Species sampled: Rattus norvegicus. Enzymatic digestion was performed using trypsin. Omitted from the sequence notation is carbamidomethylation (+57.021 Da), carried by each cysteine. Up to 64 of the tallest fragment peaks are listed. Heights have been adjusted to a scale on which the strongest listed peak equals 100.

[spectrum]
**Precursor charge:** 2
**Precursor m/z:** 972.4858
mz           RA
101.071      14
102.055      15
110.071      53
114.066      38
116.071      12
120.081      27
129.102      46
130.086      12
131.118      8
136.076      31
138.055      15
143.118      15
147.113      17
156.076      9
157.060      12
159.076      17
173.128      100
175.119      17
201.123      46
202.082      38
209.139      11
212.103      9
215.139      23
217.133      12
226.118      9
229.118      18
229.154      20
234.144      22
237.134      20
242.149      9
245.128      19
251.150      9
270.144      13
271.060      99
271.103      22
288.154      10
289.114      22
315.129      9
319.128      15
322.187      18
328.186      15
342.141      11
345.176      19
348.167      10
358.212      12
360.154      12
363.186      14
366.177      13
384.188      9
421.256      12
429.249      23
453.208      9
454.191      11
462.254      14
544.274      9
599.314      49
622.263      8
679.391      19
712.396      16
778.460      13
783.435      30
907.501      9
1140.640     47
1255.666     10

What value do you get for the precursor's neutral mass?
1942.957 Da, obtained as 2 × (m/z − 1.00728).

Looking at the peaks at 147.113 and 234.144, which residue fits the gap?
gap=87.031; residue=serine (S); residue mass=87.032

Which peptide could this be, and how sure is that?
* SISNSAEDPFIAIHVESK [almost certain, 99%]

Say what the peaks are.
173.128: a2+
110.071: H immonium
599.314: y5+
1140.640: y10+
129.102: y1-H2O+
201.123: b2+
783.435: y7+
120.081: F immonium
429.249: int PFIA
289.114: int SNS
234.144: y2+
271.103: int SNS-H2O
345.176: y3-H2O+
679.391: int PFIAIH
322.187: int AIH
147.113: y1+
712.396: y6+
102.055: E immonium
363.186: y3+
462.254: y4+
270.144: b3-H2O+
366.177: int HVE
130.086: y1-NH3+
358.212: int PFI
360.154: int DPF
421.256: int AIHV
348.167: int HVE-H2O
288.154: b3+
1255.666: y11+
384.188: b4-H2O+
453.208: int HVES

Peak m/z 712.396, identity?
Peak at m/z 712.396, assigned y6+: the last 6 residues (IHVESK), charge 1+.